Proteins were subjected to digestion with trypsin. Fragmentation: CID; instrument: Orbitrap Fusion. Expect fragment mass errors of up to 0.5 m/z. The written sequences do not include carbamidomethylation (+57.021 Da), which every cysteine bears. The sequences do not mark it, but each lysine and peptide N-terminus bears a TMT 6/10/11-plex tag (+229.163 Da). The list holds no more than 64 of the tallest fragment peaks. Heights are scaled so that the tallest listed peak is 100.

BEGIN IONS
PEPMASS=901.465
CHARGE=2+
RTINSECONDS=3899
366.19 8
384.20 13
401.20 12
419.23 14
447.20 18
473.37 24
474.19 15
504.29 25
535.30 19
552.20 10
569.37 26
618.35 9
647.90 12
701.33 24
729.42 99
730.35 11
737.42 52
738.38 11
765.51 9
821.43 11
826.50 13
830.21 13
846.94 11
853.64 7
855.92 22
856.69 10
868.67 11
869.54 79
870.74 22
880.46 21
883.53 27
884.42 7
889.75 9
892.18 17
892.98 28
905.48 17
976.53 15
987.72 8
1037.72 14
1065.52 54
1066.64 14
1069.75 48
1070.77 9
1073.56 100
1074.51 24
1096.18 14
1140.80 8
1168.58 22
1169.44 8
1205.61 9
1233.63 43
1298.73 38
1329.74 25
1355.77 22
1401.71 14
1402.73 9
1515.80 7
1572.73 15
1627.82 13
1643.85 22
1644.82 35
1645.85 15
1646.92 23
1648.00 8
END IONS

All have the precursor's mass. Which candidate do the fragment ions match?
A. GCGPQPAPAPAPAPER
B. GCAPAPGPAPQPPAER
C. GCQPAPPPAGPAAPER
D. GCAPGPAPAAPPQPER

A - GCGPQPAPAPAPAPER.

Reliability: very high
Annotation:
- y3-NH3, 384.20
- y3, 401.20
- a2, 419.23
- b2, 447.20
- b3, 504.29
- y5, 569.37
- a5, 701.33
- b5, 729.42
- b5 isotope, 730.35
- y7, 737.42
- y7 isotope, 738.38
- b6, 826.50
- a7, 869.54
- b7-NH3, 880.46
- y9, 905.48
- y10 or b8-H2O, 976.53
- b9, 1065.52
- b9 isotope, 1066.64
- y11, 1073.56
- y11 isotope, 1074.51
- b11, 1233.63
- y13, 1298.73
- y14, 1355.77
- b13, 1401.71
- b13 isotope, 1402.73
- y15, 1515.80
- b15, 1627.82